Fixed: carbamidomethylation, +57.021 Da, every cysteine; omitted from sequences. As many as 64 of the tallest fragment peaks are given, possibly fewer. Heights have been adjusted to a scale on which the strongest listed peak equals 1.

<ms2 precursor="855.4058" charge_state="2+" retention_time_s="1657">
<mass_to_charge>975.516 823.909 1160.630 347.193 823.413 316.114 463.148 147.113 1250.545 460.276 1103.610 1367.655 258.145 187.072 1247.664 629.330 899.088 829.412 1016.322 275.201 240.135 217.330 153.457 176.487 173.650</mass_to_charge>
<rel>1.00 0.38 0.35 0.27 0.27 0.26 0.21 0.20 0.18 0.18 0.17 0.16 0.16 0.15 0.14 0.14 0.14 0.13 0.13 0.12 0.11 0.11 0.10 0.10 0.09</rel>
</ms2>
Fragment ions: y_1 +K 147.11 | y_3 +AE 347.19 | y_4 +L 460.28 | y_9 975.52 | y_10 +K 1103.61 | y_11 +G 1160.63 | y_12 +S 1247.66 | b_2 +DA 187.07 | b_3 +E 316.11 | b_4 +M(ox) 463.15 | b_12 1250.55 | y_2-H2O 258.15 | internal-PFAAEL 629.33
Sequence: DAEM(ox)SGKPFAAELAEK
Confidence in the match: very high, 99%
PTMs: oxidation on M4
Monoisotopic mass: 1708.7978 Da
Precursor mass error: -0.4 ppm
Explained intensity: 65%
Cleavages seen: 9 of 15
Protein: YD repeat protein (Fjoh_2667, A5FDH9)
Location: 950-965
Precursor neutral mass: 1708.797 Da

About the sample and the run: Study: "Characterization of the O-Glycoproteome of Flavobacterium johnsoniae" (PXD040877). The origin of the sample is Flavobacterium johnsoniae UW101. The sample: strain: UW101; extract: SDS-PAGE gel bands, trypsin digest. The enzyme used for digestion was trypsin. These spectra were measured on Orbitrap Fusion Lumos.